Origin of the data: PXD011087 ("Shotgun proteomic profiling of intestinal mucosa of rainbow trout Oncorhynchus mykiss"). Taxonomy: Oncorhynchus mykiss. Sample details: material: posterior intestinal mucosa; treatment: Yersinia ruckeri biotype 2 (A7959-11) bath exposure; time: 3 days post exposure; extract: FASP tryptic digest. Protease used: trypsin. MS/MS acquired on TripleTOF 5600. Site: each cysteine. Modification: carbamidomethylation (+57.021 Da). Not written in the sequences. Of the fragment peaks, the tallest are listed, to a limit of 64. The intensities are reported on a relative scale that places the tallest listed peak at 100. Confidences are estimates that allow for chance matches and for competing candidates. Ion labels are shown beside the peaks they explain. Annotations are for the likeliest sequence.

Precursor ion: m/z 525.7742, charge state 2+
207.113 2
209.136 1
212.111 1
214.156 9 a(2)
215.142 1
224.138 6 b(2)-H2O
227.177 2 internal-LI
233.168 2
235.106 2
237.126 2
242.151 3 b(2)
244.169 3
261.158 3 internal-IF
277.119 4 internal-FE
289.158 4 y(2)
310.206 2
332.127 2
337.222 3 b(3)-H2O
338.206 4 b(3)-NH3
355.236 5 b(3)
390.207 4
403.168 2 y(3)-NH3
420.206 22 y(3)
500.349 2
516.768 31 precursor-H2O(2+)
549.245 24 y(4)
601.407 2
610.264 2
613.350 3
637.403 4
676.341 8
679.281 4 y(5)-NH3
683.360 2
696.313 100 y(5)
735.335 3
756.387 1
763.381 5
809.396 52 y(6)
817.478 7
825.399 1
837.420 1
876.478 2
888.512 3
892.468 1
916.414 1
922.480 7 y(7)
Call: QLIFEMNR
Estimated probability: 99%
Elemental formula: C46H75N13O13S | Calculated monoisotopic mass: 1049.5328 Da | Error: +1.0 ppm | Share of listed intensity explained: 80% | Bonds covered: 6 of 7 | Neutral mass: 1049.534 Da | Order not fixed by the main ion series: N7-R8